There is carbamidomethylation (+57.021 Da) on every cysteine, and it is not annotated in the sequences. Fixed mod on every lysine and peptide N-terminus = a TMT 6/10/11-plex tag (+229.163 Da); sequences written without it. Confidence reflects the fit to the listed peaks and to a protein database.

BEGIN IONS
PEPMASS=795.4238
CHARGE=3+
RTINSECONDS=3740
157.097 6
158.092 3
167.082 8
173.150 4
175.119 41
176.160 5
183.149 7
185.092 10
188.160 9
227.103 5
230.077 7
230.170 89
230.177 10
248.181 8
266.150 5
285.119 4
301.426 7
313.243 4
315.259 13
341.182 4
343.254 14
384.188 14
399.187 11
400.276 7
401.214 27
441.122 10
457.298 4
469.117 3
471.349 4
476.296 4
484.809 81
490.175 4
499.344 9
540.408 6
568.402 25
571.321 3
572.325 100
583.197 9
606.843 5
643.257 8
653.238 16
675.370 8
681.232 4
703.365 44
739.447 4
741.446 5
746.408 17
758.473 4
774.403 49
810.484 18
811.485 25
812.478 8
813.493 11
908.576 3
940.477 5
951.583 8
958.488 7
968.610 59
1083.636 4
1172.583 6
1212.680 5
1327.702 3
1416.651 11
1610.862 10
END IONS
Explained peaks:
y_1 +R 175.119
y_3 +PE 401.214
y_4 +K 758.473
y_6 +PL 968.610
y_6++ 484.809
y_7 +D 1083.636
y_8 +E 1212.680
y_8++ 606.843
y_9 +D 1327.702
y_12 +PSV 1610.862
b_1 +L 343.254
b_2 +G 400.276
b_3 +G 457.298
b_4 +D 572.325
b_5 +M 703.365
b_6 +A 774.403
b_8 +PS 958.488
b_10 +VD 1172.583
b_12 +ED 1416.651
y_1-NH3 158.092
y_3-NH3 384.188
y_4-NH3 741.446
y_6-NH3 951.583
y_6-NH3++ 476.296
b_8-H2O 940.477
a_1 315.259
a_5 675.370
a_6 746.408
int(PS-CO) 157.097
int(PS-H2O) 167.082
int(PS) 185.092
int(PE) 227.103
int(GGD) 230.077
int(PSVD) 399.187
int(LK) 471.349
int(PLK) 568.402
int(PSVDED) 643.257
cleaved tag 230.170
Top candidate: LGGDMAPSVDEDPLKPER (99%)
Modified residues: only the fixed ones | Formula: C97[13C]8H172N24[15N]2O34S | Error: +1.5 ppm | Bonds covered: 14 of 17 | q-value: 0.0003 | Taxon: Mus musculus | Observed mass: 2383.250 Da | Order not shown by the fragments: P7-S8, P13-L14, P16-E17

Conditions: In terms of species, the sample is from Mus musculus. The sample: run type: fraction series; material: hippocampus; time: 12 months of age; extract: RIPA-insoluble fraction (8 M urea, 2% SDS); tmt mix: wild type and N40K transgenic; fraction: 34. Digestion was done with trypsin. Instrument and fragmentation method: Q Exactive HF, HCD.